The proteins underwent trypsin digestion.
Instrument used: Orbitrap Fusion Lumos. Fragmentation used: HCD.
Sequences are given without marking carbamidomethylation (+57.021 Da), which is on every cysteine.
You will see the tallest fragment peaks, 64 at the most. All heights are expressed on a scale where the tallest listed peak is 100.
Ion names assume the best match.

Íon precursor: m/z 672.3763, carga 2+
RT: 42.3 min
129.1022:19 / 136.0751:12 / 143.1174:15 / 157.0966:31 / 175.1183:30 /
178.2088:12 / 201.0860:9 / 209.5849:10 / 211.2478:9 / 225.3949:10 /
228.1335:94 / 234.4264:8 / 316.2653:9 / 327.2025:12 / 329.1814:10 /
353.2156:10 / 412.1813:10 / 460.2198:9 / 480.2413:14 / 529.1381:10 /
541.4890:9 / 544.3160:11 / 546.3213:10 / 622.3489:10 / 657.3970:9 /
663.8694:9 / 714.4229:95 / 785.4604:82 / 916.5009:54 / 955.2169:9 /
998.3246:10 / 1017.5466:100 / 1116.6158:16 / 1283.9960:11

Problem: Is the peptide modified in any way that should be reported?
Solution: None.

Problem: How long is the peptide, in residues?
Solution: The peptide is 13 residues long.

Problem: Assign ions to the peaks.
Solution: y1 +R = 175.1183; y4 +QQL = 544.3160; y5 +I = 657.3970; y6 +G = 714.4229; y7 +A = 785.4604; y8 +M = 916.5009; y9 +T = 1017.5466; y10 +V = 1116.6158; b2 +GV = 157.0966; b3 +A = 228.1335; b4 +V = 327.2025; a2 = 129.1022

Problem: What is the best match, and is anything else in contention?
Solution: {"GVAVTMAGIQQLR": "confident"}

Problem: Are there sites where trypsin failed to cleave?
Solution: None.

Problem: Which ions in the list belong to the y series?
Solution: y1, y4, y5, y6, y7, y8, y9 and y10.

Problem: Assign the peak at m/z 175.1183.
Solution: It is y1 at m/z 175.1183: the last residue (R), charge 1+.

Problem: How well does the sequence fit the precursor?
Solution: Error -0.8 ppm vs. calculated m/z 672.3768.